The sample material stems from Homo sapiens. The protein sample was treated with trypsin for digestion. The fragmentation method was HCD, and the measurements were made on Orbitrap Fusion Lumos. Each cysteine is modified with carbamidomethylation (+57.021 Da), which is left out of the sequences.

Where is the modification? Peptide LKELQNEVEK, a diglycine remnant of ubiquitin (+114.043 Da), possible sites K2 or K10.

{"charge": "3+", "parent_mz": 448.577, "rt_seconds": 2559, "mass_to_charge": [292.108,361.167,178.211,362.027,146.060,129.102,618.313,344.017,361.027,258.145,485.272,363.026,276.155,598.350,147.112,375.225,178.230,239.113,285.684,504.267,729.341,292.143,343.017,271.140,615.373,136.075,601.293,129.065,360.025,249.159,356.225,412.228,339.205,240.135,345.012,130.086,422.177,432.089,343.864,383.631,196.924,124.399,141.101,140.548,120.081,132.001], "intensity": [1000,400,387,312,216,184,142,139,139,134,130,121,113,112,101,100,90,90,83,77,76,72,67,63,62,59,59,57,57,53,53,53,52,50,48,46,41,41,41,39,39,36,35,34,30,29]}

The fragment evidence, y2+ at 276.155, b3+ at 485.272 and b4+ at 598.350, agrees with K2 but not with K10. The modification lies on K2, hence LK[+114.0429]ELQNEVEK.

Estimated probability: 99%
Explained peaks:
129.102: y1-H2O+
130.086: y1-NH3+
147.112: y1+
258.145: y2-H2O+
276.155: y2+
339.205: b2-NH3+
356.225: b2+
375.225: y3+
485.272: b3+
504.267: y4+
598.350: b4+
601.293: y5-NH3+
618.313: y5+
729.341: y6-NH3+